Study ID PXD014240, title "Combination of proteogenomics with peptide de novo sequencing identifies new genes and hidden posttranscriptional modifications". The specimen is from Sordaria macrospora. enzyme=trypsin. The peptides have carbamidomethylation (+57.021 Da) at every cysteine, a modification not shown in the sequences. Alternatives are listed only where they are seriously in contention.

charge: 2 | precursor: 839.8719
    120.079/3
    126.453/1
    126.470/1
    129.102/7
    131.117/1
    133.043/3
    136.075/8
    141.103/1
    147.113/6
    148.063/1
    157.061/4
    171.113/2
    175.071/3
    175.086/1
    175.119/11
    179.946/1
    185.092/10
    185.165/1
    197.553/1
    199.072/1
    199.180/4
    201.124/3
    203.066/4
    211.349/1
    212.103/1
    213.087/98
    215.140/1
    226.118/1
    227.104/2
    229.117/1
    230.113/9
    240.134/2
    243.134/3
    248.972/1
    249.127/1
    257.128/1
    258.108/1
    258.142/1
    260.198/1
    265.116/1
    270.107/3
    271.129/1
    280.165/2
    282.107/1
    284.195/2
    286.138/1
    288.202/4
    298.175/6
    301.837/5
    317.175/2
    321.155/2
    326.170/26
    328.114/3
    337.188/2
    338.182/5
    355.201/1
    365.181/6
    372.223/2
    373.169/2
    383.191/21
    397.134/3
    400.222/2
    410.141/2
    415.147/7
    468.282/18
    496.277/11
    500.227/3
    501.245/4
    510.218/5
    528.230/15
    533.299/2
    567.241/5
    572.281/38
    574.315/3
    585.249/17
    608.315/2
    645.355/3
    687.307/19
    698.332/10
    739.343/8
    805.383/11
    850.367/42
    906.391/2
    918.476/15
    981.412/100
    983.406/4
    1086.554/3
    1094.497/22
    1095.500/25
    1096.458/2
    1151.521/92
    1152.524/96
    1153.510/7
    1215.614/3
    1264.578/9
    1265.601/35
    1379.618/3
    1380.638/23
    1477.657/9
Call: SDPDLGIMYDAYYR [99%]
Modifications: none | Calculated monoisotopic mass: 1677.7345 Da | Error: -3.1 ppm | Bond coverage: 12 of 13 | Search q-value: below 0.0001 | Observed mass: 1677.729 Da
Ions assigned:
175.119  y1+
338.182  y2+
501.245  y3+
572.281  y4+
687.307  y5+
850.367  y6+
981.412  y7+
1094.497  y8+
1151.521  y9+
1379.618  y11+
203.066  b2+
415.147  b4+
528.230  b5+
585.249  b6+
698.332  b7+
321.155  y2-NH3+
282.107  b3-H2O+
397.134  b4-H2O+
510.218  b5-H2O+
567.241  b6-H2O+
175.071  a2+
171.113  int(LG)
185.092  int(DP-CO)
201.124  int(DL-CO)
213.087  int(DP)
229.117  int(DL)
284.195  int(LGI)
286.138  int(DLG)
326.170  int(PDL)
328.114  int(DPD)
383.191  int(PDLG)
496.277  int(PDLGI)
136.075  immonium Y
1095.500  y8+ 13C
1152.524  y9+ 13C